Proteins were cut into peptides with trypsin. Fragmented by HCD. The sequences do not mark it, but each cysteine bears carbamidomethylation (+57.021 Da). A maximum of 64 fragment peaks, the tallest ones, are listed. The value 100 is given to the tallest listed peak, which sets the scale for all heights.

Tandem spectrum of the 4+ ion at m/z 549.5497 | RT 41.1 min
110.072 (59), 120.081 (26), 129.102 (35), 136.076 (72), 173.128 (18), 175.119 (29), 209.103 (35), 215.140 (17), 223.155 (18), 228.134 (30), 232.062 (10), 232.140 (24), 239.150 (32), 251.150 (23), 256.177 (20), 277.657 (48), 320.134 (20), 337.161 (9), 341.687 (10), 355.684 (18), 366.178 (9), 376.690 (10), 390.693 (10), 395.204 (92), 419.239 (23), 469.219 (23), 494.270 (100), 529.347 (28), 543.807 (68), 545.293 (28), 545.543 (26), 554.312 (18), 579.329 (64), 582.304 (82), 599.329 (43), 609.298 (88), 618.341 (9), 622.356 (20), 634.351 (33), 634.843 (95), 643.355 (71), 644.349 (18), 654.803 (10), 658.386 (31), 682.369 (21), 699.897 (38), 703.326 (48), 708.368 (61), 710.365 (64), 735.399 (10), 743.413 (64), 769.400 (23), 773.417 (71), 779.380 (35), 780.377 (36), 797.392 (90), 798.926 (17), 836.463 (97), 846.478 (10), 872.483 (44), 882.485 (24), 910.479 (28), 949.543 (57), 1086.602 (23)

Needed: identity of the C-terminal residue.
Arginine, R.

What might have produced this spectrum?
VRYYQSLQAHLKVDVYGR (99%)

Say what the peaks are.
110.07 = imm(H), 120.08 = b2-NH3²⁺, 136.08 = imm(Y), 175.12 = y1, 209.10 = int. AH, 223.16 = int. HL-CO, 232.14 = y2, 239.15 = b2-NH3, 251.15 = int. HL, 256.18 = b2, 337.16 = int. QAH, 355.68 = b5²⁺, 395.20 = y3, 419.24 = b3, 494.27 = y4, 543.81 = y9²⁺, 545.29 = precursor-NH3⁴⁺, 545.54 = precursor-NH3⁴⁺+i, 554.31 = a4, 579.33 = y10²⁺, 582.30 = b4, 609.30 = y5, 634.35 = y11-H2O²⁺, 634.84 = y11-NH3²⁺, 643.36 = y11²⁺, 682.37 = a5, 699.90 = y12²⁺, 708.37 = y6, 710.37 = b5, 735.40 = b12-H2O²⁺, 743.41 = y13²⁺, 769.40 = a6, 779.38 = b6-H2O, 797.39 = b6, 798.93 = y14-NH3²⁺, 836.46 = y7, 882.49 = a7, 910.48 = b7, 949.54 = y8, 1086.60 = y9